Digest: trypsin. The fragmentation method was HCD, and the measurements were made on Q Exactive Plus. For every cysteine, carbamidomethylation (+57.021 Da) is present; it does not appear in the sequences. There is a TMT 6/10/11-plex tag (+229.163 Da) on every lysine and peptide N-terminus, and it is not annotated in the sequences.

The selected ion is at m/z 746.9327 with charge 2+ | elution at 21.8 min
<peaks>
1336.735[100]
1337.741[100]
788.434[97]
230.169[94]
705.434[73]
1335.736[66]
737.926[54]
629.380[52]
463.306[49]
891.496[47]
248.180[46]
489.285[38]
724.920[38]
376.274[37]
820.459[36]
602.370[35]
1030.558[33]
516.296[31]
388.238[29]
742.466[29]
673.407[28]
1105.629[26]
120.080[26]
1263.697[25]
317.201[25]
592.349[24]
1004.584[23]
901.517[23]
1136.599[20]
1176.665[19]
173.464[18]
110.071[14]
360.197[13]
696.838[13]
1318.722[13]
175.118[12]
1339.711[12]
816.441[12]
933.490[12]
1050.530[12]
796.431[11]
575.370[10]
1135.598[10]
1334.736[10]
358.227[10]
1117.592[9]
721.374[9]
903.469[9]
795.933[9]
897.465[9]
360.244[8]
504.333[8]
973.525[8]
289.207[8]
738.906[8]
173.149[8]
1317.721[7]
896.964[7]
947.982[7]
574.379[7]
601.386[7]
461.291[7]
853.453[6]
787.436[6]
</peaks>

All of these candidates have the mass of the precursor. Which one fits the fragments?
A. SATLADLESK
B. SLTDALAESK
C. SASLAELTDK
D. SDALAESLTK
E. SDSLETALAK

Answer: A (SATLADLESK). The b and y ions that match come to 18 for A, 8 for B, 10 for C, 6 for D and 5 for E.

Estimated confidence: 99%
Peak labels: 230.169 -> whole tag | 289.207 -> a1 | 317.201 -> b1 | 360.244 -> a2 | 376.274 -> y1 | 388.238 -> b2 | 461.291 -> a3 | 463.306 -> y2 | 489.285 -> b3 | 574.379 -> a4 | 592.349 -> y3 | 602.370 -> b4 | 673.407 -> b5 | 705.434 -> y4 | 737.926 -> parent-H2O²⁺ | 788.434 -> b6 | 820.459 -> y5 | 891.496 -> y6 | 901.517 -> b7 | 1004.584 -> y7 | 1030.558 -> b8 | 1105.629 -> y8 | 1117.592 -> b9 | 1176.665 -> y9